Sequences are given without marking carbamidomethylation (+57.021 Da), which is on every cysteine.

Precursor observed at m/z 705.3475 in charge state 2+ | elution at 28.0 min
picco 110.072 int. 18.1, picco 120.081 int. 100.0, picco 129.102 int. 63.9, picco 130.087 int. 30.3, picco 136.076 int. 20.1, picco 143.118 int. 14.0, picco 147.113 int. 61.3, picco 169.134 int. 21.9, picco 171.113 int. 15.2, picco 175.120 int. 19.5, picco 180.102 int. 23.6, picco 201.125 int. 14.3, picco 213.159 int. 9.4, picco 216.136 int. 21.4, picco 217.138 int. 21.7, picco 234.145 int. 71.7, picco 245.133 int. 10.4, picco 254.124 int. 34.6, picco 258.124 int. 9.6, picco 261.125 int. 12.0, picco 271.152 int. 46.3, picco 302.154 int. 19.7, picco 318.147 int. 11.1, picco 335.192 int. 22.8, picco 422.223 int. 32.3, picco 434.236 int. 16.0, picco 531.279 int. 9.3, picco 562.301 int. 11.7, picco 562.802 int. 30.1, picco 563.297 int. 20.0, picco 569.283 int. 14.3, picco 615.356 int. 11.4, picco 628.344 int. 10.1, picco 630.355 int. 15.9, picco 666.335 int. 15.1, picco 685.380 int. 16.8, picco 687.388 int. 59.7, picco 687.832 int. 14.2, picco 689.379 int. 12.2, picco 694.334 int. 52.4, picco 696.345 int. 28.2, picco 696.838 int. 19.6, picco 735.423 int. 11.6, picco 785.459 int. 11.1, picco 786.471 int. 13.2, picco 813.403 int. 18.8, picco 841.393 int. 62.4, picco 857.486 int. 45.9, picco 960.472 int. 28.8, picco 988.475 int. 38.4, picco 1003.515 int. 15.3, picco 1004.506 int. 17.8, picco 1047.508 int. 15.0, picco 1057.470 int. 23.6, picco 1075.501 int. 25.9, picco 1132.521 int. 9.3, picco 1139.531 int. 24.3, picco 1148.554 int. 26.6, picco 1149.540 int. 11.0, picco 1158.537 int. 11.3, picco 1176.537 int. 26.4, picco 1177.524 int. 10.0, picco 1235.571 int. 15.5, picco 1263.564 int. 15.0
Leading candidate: NRPYYFFSTSK
Confidence in the match: 0.99
PTMs: none; Formula: C67H92N16O18; Error: +2.1 ppm; Bonds covered: 7 of 10; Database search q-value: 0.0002; Protein: Aminotransferase (ANACAC_01902, B0MEA7); Location: 254-264; Residues whose order the peaks leave open: N1-R2, P3-Y5
Ions assigned: imm(F) 120.081, y1-H2O 129.102, y1-NH3 130.087, imm(Y) 136.076, y1 147.113, y2-H2O 216.136, y2 234.145, b2-NH3 254.124, int PY 261.125, b2 271.152, y3 335.192, y4 422.223, y5 569.283, a5 666.335, b5 694.334, precursor-H2O++ 696.345, precursor-NH3++ 696.838, a6 813.403, b6 841.393, a7 960.472, b7 988.475, a8 1047.508, b8-H2O 1057.470, b8 1075.501, y9 1139.531, a9 1148.554, b9-H2O 1158.537, b9 1176.537, b10 1263.564

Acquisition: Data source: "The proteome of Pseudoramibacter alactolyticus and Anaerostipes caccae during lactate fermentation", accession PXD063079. The study's record names Anaerostipes caccae and Pseudoramibacter alactolyticus. The sample: material: cells; time: mid-exponential phase. The protease used was trypsin. Instrument = Q Exactive; fragmentation = HCD.